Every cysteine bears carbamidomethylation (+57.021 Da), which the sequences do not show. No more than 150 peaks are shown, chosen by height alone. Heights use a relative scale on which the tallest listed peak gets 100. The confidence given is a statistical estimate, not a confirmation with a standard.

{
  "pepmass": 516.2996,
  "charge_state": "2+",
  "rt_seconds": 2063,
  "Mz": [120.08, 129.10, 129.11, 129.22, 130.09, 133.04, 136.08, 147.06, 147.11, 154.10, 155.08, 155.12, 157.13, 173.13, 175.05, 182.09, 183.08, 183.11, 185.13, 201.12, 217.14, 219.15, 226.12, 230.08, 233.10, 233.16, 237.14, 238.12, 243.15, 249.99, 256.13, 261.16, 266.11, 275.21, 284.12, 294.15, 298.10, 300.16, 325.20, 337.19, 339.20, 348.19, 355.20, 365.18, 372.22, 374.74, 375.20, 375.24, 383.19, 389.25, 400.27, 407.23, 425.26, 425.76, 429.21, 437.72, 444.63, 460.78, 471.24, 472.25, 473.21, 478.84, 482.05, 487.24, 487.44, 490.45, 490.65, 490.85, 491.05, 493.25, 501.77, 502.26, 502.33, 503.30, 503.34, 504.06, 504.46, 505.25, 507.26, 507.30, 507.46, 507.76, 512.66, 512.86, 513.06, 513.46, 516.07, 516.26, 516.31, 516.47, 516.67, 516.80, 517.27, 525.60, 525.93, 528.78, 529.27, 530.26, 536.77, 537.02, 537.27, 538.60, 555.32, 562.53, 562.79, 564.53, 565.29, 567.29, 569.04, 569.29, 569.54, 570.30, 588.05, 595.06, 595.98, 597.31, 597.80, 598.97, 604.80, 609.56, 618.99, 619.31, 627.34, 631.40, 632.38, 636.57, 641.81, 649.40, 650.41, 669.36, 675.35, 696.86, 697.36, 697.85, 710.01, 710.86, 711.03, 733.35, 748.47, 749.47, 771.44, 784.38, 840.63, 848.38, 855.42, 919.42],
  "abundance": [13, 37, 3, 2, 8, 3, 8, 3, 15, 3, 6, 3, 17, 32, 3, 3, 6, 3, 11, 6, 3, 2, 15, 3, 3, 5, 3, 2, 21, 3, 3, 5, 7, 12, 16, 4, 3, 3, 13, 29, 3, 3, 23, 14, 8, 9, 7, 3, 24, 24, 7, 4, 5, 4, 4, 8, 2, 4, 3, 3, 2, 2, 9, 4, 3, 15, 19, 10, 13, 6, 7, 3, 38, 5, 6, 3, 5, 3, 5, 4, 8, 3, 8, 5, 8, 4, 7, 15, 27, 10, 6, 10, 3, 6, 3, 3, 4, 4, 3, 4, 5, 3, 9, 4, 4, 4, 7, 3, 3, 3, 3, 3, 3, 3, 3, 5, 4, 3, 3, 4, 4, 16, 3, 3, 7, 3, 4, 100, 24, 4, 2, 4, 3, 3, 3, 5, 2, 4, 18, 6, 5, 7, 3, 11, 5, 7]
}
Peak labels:
immonium F 120.08
y1-H2O 129.10
y1-NH3 130.09
y1 147.11
a2 155.08
b2 183.08
a3 256.13
b3-H2O 266.11
y2 275.21
b3 284.12
y5 2+ 325.20
int TVF 348.19
a4 355.20
b4-H2O 365.18
y3-NH3 372.22
y6 2+ 374.74
int FLN 375.20
y6 2+ iso1 375.24
b4 383.19
y3 389.25
y7 2+ 425.26
y7 2+ iso1 425.76
y8 2+ 460.78
a5 502.26
y4 502.33
int FLNK 503.30
y4 iso1 503.34
b5 530.26
y5-NH3 632.38
y5 649.40
y5 iso1 650.41
y6 748.47
y6 iso1 749.47
Rank 1: (-17.03)-QATVFLNKK
Probability correct: 0.99
Theoretical neutral mass: 1030.5811 Da; Error: +3.4 ppm; Intensity explained: 41%; Backbone bonds with an ion: 8 of 8; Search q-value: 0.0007; Source protein: Small ribosomal subunit protein uS17 (LOC113499276, A0A7E5W5J4); Species: Trichoplusia ni; Residues whose order the peaks leave open: none

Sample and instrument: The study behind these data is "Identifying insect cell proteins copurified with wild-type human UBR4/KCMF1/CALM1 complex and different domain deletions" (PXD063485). Species: Trichoplusia ni. The peptides result from digestion with trypsin. Measured on Orbitrap Exploris 480 (HCD).